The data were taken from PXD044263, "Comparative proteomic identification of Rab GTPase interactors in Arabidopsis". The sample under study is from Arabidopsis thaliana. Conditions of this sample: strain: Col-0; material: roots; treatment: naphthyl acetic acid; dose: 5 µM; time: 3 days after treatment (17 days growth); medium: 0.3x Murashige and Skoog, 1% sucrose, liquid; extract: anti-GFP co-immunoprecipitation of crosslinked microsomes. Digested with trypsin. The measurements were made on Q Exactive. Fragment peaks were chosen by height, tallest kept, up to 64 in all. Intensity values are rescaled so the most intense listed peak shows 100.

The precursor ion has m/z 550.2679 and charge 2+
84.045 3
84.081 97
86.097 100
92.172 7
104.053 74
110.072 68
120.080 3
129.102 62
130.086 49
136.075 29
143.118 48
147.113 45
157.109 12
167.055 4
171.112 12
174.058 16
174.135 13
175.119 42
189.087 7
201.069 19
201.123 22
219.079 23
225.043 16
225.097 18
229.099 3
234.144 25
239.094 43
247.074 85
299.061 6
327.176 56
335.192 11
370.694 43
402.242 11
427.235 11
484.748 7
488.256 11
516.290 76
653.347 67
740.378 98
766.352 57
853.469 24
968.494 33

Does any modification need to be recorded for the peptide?
Modifications to report: none.

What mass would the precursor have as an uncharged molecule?
The calculation (m/z − 1.00728) × 2 returns 1098.521 Da.

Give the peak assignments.
175.119 y1 +R, 402.242 y3 +NL, 516.290 y4 +N, 653.347 y5 +H, 327.176 y5^2, 740.378 y6 +S, 370.694 y6^2, 853.469 y7 +L, 427.235 y7^2, 968.494 y8 +D, 484.748 y8^2, 247.074 b2 +MD, 157.109 y1-18, 219.079 a2, 201.123 internal LS, 225.097 internal SH, 86.097 L/I immonium, 104.053 M immonium, 110.072 H immonium

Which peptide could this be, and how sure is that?
MDLSHNNLR
Chance of being right: 0.99

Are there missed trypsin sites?
None.

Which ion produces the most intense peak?
For m/z 86.097, the assignment is L/I immonium: the immonium ion of leucine or isoleucine.

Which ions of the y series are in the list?
y1, y3, y4, y5, y6, y7 and y8.